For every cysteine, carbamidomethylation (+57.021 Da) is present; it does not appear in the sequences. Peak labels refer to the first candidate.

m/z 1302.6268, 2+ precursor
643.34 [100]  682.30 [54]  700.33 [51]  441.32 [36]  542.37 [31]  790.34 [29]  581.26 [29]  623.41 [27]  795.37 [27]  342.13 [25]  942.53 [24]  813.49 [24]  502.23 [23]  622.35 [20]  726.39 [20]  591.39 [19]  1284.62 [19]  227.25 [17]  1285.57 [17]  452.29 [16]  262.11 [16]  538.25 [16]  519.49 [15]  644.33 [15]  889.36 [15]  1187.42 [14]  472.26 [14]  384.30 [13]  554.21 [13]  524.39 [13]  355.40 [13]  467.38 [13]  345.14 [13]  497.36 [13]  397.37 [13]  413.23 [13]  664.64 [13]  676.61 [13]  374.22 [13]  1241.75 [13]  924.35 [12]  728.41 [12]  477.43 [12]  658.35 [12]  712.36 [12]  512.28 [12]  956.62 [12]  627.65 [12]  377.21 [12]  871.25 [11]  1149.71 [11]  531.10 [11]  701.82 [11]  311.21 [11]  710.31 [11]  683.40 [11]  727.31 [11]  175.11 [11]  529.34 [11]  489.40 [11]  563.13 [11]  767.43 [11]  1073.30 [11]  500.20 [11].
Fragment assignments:
  374.22 y(3) +NIK
  489.40 y(4) +D
  643.34 y(6) +PG
  790.34 y(7) +M[+15.9949]
  889.36 y(8) +V
  1149.71 y(10) +EM
  472.26 y(4)-NH3
  342.13 b(3)-H2O
  441.32 b(4)-H2O
  542.37 b(5)-H2O
  700.33 b(7)-H2O
  813.49 b(8)-H2O
  942.53 b(9)-H2O
  644.33 y(6) isotope
Plausible peptides:
- [+42.0106]-TTDVTGTIELPEGVEMVM[+15.9949]PGDNIK | 0.90
Modified residues: acetylation on the N-terminus and oxidation on M18 | Theoretical neutral mass: 2603.2346 Da | Precursor error: +1.7 ppm | Cleavages seen: 6 of 23 | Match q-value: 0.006 | Observed mass: 2603.239 Da

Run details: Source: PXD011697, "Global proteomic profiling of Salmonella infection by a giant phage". Taxonomy: Salmonella phage SPN3US. Sample conditions: material: cells; medium: M9CA medium with glucose. For digestion, trypsin was used. MS/MS acquired on Orbitrap Fusion Lumos. Fragments were measured at unit resolution, so match them within 0.5 m/z.